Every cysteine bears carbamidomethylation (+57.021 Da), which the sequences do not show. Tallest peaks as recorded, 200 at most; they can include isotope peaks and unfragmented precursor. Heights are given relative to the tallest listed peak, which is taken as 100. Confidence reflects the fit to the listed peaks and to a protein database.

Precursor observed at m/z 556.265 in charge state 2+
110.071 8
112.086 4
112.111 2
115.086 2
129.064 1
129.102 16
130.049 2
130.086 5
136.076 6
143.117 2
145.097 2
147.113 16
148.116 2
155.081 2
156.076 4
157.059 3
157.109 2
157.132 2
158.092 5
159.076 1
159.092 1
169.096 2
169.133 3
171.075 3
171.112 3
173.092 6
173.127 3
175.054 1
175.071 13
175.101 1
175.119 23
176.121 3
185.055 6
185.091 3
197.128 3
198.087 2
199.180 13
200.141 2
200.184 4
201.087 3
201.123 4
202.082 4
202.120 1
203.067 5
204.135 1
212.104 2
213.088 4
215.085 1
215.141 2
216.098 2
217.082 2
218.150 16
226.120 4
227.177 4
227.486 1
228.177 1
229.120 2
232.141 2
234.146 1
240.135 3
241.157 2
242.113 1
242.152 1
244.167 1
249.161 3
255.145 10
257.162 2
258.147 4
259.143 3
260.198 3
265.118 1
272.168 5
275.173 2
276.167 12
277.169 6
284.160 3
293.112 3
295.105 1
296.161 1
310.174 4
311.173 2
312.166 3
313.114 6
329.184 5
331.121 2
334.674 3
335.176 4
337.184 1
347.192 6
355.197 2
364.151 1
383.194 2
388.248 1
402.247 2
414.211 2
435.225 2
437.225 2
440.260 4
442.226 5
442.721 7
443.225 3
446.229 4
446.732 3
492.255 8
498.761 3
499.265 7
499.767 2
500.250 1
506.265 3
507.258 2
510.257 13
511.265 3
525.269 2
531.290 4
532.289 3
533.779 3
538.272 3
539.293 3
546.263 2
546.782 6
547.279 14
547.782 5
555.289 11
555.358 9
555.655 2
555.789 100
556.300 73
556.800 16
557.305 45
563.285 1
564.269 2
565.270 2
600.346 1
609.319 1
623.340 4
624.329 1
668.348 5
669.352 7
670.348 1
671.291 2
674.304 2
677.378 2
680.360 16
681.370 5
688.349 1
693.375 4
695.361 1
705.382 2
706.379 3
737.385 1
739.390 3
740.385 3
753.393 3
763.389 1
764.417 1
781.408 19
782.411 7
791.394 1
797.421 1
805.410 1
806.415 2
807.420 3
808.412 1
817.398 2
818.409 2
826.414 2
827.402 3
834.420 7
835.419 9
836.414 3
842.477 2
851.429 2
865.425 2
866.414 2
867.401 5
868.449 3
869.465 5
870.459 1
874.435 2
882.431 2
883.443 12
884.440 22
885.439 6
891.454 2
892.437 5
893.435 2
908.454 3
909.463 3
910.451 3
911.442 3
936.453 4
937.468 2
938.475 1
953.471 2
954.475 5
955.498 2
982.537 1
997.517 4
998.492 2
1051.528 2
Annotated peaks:
* 781.408 = y7
* 680.360 = y6
* 147.113 = y1
* 129.102 = y1-H2O
* 218.150 = y2
* 175.071 = a2
* 510.257 = y4
* 782.411 = y7 iso1
* 185.055 = b2-H2O
* 136.076 = Y immonium
* 347.192 = y3
* 313.114 = b3-H2O
* 329.184 = y3-H2O
* 892.437 = y8-NH3
* 203.067 = b2
* 130.086 = y1-NH3
* 681.370 = y6 iso1
* 201.123 = y2-NH3
* 446.229 = y8-H2O²⁺
* 623.340 = y5
* 909.463 = y8
* 446.732 = y8-H2O²⁺ iso1
* 511.265 = y4 iso1
* 893.435 = y8-NH3 iso1
* 200.141 = y2-H2O
* 891.454 = y8-H2O
* 331.121 = b3
* 435.225 = internal TGLY
* 148.116 = y1 iso1
* 364.151 = internal YEA
Peptide: DSQTGLYEAK (confident, 99%)
Modifications: none
Matched intensity: 21%
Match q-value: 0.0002
Neutral mass: 1110.515 Da
Order taken from the database: D1-S2

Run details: Source species: Bos taurus. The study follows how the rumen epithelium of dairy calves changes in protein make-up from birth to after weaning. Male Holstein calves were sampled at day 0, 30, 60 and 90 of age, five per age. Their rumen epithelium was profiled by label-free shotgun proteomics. Experimental condition: strain: Holstein; material: rumen epithelium. Digestion of the proteins employed trypsin. Mass spectrometer Q Exactive HF, fragmentation HCD.